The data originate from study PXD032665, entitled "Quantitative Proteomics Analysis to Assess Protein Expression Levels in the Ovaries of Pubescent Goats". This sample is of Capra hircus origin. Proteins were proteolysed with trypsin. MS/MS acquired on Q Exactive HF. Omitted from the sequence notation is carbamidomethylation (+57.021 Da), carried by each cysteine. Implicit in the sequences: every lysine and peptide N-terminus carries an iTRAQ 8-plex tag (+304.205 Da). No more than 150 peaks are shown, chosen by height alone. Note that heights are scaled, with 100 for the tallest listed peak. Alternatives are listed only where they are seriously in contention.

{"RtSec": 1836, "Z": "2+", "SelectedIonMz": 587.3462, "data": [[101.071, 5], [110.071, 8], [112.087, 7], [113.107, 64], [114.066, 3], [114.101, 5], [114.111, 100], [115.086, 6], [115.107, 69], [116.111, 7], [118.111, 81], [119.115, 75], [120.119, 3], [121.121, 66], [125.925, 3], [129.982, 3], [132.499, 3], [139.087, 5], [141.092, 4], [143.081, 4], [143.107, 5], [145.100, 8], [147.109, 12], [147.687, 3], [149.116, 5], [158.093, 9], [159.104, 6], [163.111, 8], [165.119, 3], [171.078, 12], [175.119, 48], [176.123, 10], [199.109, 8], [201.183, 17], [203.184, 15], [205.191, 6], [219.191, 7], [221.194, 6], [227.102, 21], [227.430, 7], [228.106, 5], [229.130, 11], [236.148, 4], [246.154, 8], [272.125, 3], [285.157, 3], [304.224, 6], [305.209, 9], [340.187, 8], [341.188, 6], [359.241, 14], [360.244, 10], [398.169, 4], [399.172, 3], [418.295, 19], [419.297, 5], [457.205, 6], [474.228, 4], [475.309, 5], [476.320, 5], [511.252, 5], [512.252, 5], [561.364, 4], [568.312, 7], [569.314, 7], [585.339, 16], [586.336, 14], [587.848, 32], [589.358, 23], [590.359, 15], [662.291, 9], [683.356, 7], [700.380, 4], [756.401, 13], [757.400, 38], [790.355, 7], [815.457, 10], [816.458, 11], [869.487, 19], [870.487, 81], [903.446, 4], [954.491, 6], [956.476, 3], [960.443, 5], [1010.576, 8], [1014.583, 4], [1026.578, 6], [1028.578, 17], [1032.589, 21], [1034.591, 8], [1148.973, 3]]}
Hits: {"LGNPEIAR": 0.95}
Modifications: only the fixed ones; Cleavages seen: 6 of 7; Source protein: Cyclin-dependent kinase 4 inhibitor C (CDKN2C, A0A452F547); Residues: 47-54; Measured neutral mass: 1172.678 Da; Order not fixed by the main ion series: P4-E5
Peak labels: 114.11 -> tag reporter; 118.11 -> tag reporter; 119.12 -> tag reporter; 115.11 -> tag reporter; 121.12 -> tag reporter; 113.11 -> tag reporter; 175.12 -> y1; 589.36 -> b3; 418.30 -> b1; 585.34 -> y5; 590.36 -> b3 iso1; 359.24 -> y3; 756.40 -> y7; 229.13 -> y2-17; 815.46 -> b5; 176.12 -> y1 iso1; 305.21 -> whole tag; 158.09 -> y1-17; 340.19 -> int(PEI); 246.15 -> y2; 116.11 -> tag reporter; 112.09 -> imm(R-17); 568.31 -> y5-17; 419.30 -> b1 iso1; 475.31 -> b2; 398.17 -> int(GNPE); 561.36 -> a3; 120.12 -> tag reporter